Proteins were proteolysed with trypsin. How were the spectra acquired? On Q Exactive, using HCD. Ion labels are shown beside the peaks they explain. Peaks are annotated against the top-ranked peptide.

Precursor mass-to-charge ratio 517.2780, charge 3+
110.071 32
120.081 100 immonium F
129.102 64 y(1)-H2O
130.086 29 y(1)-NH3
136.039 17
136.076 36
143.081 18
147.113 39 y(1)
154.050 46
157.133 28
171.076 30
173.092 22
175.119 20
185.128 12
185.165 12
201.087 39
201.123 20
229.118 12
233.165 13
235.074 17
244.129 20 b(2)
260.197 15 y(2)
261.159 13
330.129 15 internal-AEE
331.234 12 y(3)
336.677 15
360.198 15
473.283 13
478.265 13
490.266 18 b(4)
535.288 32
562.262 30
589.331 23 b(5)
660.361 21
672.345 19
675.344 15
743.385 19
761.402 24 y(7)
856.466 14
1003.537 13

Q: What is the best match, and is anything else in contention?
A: KDFVVAETAEEALK
Confidence in the match: 99%

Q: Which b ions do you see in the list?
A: b2, b4 and b5.

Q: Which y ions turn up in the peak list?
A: y1, y2, y3 and y7.

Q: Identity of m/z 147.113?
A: The ion y(1) gives the peak at m/z 147.113; it corresponds to the last residue (K), charge 1+.

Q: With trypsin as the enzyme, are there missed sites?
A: missed=1; after K1.